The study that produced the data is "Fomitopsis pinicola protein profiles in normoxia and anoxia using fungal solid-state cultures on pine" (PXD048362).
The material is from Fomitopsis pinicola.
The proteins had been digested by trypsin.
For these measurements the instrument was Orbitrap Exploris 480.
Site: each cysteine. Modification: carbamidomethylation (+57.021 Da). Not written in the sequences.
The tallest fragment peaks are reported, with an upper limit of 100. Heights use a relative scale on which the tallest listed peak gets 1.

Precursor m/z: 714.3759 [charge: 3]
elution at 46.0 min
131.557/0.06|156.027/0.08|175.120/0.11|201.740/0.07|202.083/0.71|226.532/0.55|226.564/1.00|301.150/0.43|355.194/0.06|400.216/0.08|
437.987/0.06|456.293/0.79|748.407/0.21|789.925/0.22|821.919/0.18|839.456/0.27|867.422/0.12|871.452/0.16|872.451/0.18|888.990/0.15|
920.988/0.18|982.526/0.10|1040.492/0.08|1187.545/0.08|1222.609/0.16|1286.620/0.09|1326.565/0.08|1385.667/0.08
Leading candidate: SNVVVM[Oxidation]AATNRPNSIDPALR
Estimated probability: 90%
Chemical formula: C89H153N29O30S
Calculated mass: 2140.1059 Da
Bond coverage: 8 of 19
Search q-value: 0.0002
Stretches of unproven order: S1-N2, A7-R11, P12-D16, P17-L19
Assigned peaks:
175.120	y1
202.083	b2
301.150	b3
400.216	b4
456.293	y4
748.407	y14²⁺
789.925	y15-CH4SO²⁺
821.919	y15²⁺
839.456	y16-CH4SO²⁺
871.452	y16²⁺
888.990	y17-CH4SO²⁺
920.988	y17²⁺
982.526	y9